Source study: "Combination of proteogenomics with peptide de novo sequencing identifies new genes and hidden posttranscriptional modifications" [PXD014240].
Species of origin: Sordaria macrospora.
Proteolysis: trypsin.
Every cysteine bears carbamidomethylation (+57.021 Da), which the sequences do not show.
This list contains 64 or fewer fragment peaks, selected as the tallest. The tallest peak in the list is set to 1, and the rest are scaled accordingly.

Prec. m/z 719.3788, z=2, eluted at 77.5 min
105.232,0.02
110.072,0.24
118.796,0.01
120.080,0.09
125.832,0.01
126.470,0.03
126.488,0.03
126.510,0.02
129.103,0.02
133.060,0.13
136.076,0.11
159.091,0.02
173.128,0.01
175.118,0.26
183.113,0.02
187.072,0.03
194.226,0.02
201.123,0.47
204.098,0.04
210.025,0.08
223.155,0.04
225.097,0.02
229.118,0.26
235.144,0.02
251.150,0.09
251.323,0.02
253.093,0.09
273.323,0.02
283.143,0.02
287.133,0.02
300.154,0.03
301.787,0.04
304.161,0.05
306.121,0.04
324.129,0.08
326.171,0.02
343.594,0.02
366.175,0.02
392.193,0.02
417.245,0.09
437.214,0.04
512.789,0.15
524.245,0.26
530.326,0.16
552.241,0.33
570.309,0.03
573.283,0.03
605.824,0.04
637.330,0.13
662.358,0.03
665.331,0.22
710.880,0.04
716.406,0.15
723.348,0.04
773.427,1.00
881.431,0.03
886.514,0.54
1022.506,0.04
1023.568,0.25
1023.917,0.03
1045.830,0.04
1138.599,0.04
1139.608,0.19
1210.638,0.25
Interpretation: DLADHLGWLLER
Probability correct: 0.99
Molecular formula: C65H100N18O19
Calculated monoisotopic mass: 1436.7412 Da
Precursor mass error: +1.3 ppm
Cleavages seen: 10 of 11
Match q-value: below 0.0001
Residues whose order the peaks leave open: D1-L2
Marked peaks: immonium H 110.072 | immonium W 159.091 | y1 175.118 | internal AD 187.072 | a2 201.123 | internal HL-28 223.155 | internal DH-28 225.097 | b2 229.118 | internal HL 251.150 | internal DH 253.093 | y2-17 287.133 | b3 300.154 | y2 304.161 | internal ADH 324.129 | internal DHL 366.175 | y3 417.245 | internal LADH 437.214 | a5 524.245 | y4 530.326 | b5 552.241 | a6 637.330 | b6 665.331 | y5 716.406 | y6 773.427 | y7 886.514 | y8 1023.568 | y9 1138.599